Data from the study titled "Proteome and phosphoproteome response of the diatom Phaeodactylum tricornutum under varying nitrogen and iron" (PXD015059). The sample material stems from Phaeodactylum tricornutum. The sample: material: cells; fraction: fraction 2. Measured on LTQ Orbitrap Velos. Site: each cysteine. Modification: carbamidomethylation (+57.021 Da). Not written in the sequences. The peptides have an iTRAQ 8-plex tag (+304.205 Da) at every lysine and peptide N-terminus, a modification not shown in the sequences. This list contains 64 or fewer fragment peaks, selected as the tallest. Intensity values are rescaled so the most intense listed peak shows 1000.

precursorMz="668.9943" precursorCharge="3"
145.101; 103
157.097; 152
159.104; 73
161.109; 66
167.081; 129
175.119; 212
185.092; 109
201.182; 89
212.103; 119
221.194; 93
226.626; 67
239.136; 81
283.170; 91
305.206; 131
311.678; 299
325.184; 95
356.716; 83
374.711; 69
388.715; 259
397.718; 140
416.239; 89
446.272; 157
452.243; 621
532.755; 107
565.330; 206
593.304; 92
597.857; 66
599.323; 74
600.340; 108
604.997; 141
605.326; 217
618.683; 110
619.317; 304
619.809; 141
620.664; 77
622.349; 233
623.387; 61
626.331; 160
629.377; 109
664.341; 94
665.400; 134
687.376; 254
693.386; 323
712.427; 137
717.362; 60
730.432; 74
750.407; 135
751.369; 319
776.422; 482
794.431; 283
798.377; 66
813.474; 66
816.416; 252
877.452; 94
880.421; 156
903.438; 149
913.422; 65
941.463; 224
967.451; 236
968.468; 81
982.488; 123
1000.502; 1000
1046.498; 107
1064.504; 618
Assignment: M[Oxidation]LGATM[Oxidation]PSESAM[Oxidation]GTIR [99%]
Mods: oxidation on M1, oxidation on M6 and oxidation on M12; Calculated mass: 2003.9633 Da; Bond coverage: 13 of 15; Neutral mass: 2003.961 Da
Fragment ions: {"175.119": "y1", "446.272": "y4", "593.304": "y5", "664.341": "y6", "751.369": "y7", "880.421": "y8", "967.451": "y9", "1064.504": "y10", "532.755": "y10++", "452.243": "b1", "565.330": "b2", "622.349": "b3", "693.386": "b4", "794.431": "b5", "941.463": "b6", "600.340": "y6-CH4SO", "687.376": "y7-CH4SO", "816.416": "y8-CH4SO", "903.438": "y9-CH4SO", "1000.502": "y10-CH4SO", "1046.498": "y10-H2O", "730.432": "b5-CH4SO", "776.422": "b5-H2O", "665.400": "a4", "157.097": "int(PS-CO)", "167.081": "int(PS-H2O)", "185.092": "int(PS)", "305.206": "intact tag", "968.468": "y9 13C"}